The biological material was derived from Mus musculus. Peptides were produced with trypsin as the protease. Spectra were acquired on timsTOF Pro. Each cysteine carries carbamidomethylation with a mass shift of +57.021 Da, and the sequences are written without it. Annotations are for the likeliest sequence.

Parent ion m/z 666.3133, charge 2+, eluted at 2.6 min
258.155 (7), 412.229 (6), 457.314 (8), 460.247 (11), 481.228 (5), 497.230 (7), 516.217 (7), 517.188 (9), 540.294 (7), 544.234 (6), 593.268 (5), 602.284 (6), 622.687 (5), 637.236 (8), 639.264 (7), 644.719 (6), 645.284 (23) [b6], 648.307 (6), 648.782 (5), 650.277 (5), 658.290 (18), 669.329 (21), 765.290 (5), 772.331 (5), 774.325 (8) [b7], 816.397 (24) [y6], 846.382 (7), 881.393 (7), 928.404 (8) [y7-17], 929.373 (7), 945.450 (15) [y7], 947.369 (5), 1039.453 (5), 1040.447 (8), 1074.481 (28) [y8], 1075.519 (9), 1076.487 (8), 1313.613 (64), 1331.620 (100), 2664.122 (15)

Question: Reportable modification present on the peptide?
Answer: No modification to report.

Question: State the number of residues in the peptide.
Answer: 11 residues long.

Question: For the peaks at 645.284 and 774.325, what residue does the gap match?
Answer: Measured gap 129.041 versus residue mass 129.043: a match to glutamate (E).

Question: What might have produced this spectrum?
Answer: AVSEEEEVFHR, 99%

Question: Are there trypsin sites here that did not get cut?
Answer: Zero missed sites.

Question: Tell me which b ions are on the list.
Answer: b6 and b7.